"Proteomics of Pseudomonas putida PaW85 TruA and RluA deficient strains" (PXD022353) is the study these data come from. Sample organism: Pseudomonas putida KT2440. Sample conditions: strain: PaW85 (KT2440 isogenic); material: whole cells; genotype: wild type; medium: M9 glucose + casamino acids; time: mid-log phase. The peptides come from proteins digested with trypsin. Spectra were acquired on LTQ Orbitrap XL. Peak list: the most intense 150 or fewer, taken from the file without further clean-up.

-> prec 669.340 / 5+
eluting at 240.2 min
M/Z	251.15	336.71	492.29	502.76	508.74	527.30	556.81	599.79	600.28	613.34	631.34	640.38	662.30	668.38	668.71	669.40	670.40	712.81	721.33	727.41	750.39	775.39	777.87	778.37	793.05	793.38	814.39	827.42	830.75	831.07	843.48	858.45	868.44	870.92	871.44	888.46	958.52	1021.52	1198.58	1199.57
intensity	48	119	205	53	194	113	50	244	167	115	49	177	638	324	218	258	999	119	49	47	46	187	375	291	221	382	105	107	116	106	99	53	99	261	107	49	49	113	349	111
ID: HLYLLSTGTGLAPFMSVIQDPETYERFEK
Confidence: probable, 90%
Cleavages seen: 10 of 28
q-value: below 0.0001
From protein: Ferredoxin--NADP reductase (fpr-I, Q88MD5)
Location: 110-138
Organism: Pseudomonas putida
Neutral mass: 3341.664 Da
Stretches of unproven order: H1-L2, Y3-L4, T7-M15, Q19-D20, P21-T23, Y24-K29
Annotation: 251.15 = b2, 527.30 = b4, 599.79 = y9^2, 640.38 = b5, 712.81 = y11-NH3^2, 721.33 = y11^2, 727.41 = b6, 777.87 = y12^2, 778.37 = y12^2 isotope, 827.42 = y13^2, 870.92 = y14^2, 871.44 = y6, 1198.58 = y9, 1199.57 = y9 isotope